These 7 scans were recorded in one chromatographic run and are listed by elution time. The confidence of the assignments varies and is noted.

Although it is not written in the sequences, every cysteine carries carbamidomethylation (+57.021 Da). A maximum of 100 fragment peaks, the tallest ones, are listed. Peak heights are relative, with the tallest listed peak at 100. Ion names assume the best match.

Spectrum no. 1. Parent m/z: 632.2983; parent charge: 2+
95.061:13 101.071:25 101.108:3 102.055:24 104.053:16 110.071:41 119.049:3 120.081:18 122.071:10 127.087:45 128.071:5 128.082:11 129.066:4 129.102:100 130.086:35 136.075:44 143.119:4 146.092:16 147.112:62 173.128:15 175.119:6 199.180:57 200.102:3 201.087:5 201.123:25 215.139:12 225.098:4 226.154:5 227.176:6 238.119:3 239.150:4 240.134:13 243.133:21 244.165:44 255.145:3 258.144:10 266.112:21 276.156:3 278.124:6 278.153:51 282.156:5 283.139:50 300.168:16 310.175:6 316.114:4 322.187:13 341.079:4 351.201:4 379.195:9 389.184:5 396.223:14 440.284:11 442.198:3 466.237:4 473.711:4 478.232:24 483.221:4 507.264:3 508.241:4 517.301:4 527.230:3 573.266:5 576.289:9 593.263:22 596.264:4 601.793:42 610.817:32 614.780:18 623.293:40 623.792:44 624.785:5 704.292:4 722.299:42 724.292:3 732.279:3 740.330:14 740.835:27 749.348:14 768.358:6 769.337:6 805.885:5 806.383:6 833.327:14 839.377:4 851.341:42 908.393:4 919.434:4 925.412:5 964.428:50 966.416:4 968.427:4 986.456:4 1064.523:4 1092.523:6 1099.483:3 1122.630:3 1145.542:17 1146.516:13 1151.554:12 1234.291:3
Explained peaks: y1 147.11, y2 278.15, y4 478.23, y5 593.26, y6 722.30, y7 851.34, y8 964.43, y9 1092.52, b2 300.17, b8 986.46, y1-18 129.10, y1-17 130.09, y3-18 389.18, y6-18 704.29, y7-18 833.33, y8-18^2+ 473.71, b2-18 282.16, b2-17 283.14, b3-17 396.22, b6-18 768.36, b6-17 769.34, b7-18 839.38, b8-18 968.43, b9-18 1099.48, prec-18^2+ 623.29, prec-17^2+ 623.79, int EDA 316.11, imm. Q 101.07, imm. K 101.11, imm. E 102.06, imm. M 104.05
Shortlist:
#1 (+43.01)-QKLEEDAEMK 0.99

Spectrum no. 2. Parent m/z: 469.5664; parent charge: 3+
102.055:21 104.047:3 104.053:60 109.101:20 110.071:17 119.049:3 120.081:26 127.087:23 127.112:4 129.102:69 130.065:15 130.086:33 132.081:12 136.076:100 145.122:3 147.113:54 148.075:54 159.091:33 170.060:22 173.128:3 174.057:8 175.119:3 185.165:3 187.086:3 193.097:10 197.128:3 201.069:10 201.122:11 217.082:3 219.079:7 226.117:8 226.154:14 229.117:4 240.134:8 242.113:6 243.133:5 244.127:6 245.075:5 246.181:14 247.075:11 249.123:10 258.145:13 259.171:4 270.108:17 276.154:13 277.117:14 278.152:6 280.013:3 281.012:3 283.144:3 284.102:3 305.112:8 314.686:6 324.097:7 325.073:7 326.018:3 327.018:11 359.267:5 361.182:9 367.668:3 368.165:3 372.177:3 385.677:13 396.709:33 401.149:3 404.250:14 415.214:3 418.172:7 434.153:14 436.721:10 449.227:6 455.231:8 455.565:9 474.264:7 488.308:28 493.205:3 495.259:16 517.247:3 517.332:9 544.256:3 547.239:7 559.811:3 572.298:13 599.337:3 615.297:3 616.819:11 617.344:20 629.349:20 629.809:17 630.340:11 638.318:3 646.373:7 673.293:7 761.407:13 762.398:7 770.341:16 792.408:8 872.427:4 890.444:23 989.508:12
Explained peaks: y1 147.11, y2 276.15, y3 404.25, y4 517.33, y4^2+ 259.17, y5 646.37, y6 761.41, y7 890.44, y8 989.51, y8^2+ 495.26, y10^2+ 616.82, b3 418.17, b4 517.25, y1-18 129.10, y1-17 130.09, y2-18 258.15, y5-17 629.35, y5-18^2+ 314.69, y7-18 872.43, y7-18^2+ 436.72, b3-17 401.15, imm. E 102.06, imm. M 104.05
Shortlist:
#1 (+43.01)-MDKVEDELKEK 0.99

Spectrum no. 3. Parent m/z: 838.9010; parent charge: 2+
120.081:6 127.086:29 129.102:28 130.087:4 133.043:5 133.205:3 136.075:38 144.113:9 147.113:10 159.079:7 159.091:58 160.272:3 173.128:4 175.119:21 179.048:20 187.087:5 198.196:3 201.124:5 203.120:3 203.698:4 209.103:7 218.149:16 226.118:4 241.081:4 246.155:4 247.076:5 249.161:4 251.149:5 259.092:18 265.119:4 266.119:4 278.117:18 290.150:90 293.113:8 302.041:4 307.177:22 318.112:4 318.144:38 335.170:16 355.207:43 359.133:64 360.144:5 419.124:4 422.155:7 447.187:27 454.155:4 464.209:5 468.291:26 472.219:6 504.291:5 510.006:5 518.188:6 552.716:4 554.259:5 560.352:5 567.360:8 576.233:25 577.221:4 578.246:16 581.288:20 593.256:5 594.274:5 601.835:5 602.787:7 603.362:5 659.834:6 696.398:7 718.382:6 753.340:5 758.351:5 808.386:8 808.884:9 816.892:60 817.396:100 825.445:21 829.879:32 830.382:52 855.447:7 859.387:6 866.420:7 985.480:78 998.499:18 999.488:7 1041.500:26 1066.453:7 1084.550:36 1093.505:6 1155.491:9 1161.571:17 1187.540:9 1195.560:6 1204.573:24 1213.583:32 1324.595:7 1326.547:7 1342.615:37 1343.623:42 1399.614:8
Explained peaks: y1 147.11, y2 218.15, y3 355.21, y4 468.29, y5 567.36, y6 696.40, y7 825.45, y8 985.48, y9 1084.55, y10 1213.58, y11 1342.62, y12^2+ 753.34, b2 335.17, b3 464.21, b4 593.26, y1-18 129.10, y1-17 130.09, y2-17 201.12, y10-18 1195.56, b2-17 318.14, b3-17 447.19, b4-17 576.23, a1 144.11, a2 307.18, prec-17^2+ 830.38, int CEE 419.12, int YEE 422.16, int EEVC 518.19, imm. C(cam) 133.04, imm. Y 136.08, y11 13C 1343.62
Shortlist:
#1 (+43.01)-KYEEVCEEVLHAK 0.70
#2 K(+43.01)YEEVCEEVLHAK 0.30
The peaks do not settle the modification site.

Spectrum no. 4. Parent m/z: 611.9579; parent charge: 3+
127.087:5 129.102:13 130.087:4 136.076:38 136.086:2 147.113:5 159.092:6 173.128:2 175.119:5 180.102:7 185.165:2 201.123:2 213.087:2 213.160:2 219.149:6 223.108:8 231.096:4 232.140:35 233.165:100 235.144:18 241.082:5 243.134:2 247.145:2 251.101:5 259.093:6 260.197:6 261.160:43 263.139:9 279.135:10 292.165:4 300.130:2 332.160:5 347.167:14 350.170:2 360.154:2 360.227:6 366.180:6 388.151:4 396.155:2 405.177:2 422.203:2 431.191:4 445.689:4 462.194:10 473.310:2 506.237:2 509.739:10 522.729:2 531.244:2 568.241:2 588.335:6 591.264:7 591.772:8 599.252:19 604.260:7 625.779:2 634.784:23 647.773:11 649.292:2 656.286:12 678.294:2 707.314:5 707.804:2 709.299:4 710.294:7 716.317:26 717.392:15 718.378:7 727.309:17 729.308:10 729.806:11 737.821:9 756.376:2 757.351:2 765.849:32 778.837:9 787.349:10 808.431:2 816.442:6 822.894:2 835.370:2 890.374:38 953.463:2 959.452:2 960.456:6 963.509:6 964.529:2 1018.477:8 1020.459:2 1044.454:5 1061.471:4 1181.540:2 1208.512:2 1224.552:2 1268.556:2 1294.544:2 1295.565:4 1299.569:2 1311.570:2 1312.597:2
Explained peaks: y1 175.12, y2 232.14, y3 347.17, y4 462.19, y5 599.25, y5^2+ 300.13, y6 727.31, y7 890.37, y7^2+ 445.69, y8 1018.48, y8^2+ 509.74, y9 1181.54, y9^2+ 591.26, y10 1268.56, y10^2+ 634.78, y11^2+ 716.32, y12^2+ 765.85, y6-18 709.30, y6-17 710.29, y10-18^2+ 625.78, y11-18^2+ 707.31, y11-17^2+ 707.80, int VYS-18 332.16, int VYS 350.17, imm. Y 136.08
Shortlist:
#1 (+43.01)-FIVYSYKYQHDDGR 0.90
#2 FIVYSYK(+43.01)YQHDDGR 0.05
The peaks do not settle the modification site.

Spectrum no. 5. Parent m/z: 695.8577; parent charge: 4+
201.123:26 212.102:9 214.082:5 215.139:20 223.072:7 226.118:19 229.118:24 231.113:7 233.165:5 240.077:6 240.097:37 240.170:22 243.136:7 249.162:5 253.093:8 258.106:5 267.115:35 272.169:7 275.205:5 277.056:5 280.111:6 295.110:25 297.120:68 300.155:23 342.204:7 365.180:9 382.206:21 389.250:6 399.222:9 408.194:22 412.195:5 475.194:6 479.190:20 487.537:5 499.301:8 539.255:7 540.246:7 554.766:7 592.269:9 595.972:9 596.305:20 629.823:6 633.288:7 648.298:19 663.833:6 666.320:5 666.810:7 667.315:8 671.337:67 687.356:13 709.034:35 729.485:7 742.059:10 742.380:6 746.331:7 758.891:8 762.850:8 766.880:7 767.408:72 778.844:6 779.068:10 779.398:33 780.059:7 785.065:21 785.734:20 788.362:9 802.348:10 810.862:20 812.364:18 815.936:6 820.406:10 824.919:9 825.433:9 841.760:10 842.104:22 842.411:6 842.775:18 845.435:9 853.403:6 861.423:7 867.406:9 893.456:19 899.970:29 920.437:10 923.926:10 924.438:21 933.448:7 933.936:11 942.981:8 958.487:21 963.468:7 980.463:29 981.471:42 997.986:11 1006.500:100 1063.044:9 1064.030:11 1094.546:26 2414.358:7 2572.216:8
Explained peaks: y2 275.21, y3 389.25, y12^2+ 767.41, y13^2+ 824.92, y14^2+ 893.46, y14^3+ 595.97, y16^2+ 1006.50, y16^3+ 671.34, y17^2+ 1063.04, y17^3+ 709.03, y18^3+ 742.06, y19^3+ 785.07, y21^3+ 841.76, b2 258.11, y12-17^2+ 758.89, y16-17^2+ 997.99, b2-18 240.10, b3-18 297.12, b5-18 539.26, b16-17^2+ 920.44, b17-18^2+ 963.47, int GLE 300.16, int LEV 342.20, int GLEV 399.22, int PEHD 479.19
Shortlist:
#1 EQGLEVLPEHDPIRDQSWYVNKK 0.90

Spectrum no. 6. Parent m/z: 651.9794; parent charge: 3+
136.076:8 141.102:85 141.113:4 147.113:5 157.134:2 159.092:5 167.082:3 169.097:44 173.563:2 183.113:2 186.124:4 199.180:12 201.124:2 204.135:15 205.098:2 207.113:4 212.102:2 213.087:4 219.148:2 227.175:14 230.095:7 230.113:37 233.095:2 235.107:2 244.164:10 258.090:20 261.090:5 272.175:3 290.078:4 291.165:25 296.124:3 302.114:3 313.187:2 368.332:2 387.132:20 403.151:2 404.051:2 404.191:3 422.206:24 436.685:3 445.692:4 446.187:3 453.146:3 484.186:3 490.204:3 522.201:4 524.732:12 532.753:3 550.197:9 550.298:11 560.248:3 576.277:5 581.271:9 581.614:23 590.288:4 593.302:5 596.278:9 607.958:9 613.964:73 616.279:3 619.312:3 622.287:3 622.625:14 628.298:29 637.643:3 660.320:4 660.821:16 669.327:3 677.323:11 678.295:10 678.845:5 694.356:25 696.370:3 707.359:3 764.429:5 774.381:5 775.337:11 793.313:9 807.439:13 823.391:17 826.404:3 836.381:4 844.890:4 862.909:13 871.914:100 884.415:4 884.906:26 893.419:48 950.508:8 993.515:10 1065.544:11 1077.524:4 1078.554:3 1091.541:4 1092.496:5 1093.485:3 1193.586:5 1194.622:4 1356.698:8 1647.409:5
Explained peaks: y1 147.11, y2 204.14, y3 291.17, y4 422.21, y5 550.30, y7 764.43, y8 950.51, y9 1065.54, y11 1356.70, y11^2+ 678.85, y13^2+ 823.39, y14^2+ 871.91, y14^3+ 581.61, y15^3+ 613.96, b2 212.10, y2-18 186.12, y4-18 404.19, y14-18^2+ 862.91, b7-17^2+ 436.69, int PCE 387.13, int CEY 453.15, int PPCE 484.19, int PCEY 550.20, int PCEYK 678.30, int PCEYKD 793.31, imm. Y 136.08, imm. W 159.09
Shortlist:
#1 (+43.01)-APPCEYKDWLTKMSGK 0.99

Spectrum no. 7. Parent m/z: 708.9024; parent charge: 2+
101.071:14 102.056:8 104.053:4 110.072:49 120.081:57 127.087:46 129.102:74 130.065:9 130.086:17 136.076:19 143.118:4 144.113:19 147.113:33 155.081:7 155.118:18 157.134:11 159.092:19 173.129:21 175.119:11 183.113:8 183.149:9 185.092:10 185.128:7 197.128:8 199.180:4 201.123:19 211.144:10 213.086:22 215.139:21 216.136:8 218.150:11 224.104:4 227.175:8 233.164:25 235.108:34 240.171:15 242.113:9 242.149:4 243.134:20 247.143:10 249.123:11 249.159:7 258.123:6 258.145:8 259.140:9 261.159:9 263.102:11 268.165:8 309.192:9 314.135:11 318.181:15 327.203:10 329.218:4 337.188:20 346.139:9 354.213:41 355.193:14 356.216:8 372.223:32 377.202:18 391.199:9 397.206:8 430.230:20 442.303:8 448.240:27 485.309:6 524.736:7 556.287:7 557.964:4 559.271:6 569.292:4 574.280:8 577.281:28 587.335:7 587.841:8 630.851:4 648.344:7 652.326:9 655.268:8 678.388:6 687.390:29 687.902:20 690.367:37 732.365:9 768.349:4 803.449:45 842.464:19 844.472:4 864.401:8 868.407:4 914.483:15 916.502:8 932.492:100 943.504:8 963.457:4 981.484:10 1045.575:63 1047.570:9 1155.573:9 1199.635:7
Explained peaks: y1 147.11, y3 377.20, y4 448.24, y5 577.28, y6 690.37, y7 803.45, y8 932.49, y9 1045.58, y10^2+ 587.34, y11^2+ 630.85, b3 372.22, b4 485.31, y1-17 130.09, y2-18 258.15, y4-18 430.23, y5-18 559.27, y8-18 914.48, b3-18 354.21, a1 129.10, a2 216.14, int SKI 329.22, int IEL 356.22, imm. E 102.06, y10^2+ 13C 587.84
Shortlist:
#1 (+43.01)-LSKIELLEATEK 0.98

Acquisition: The sample derives from Homo sapiens. Sample conditions: strain: LoVo. Digestion of the proteins employed trypsin. Note that fragmentation was by HCD.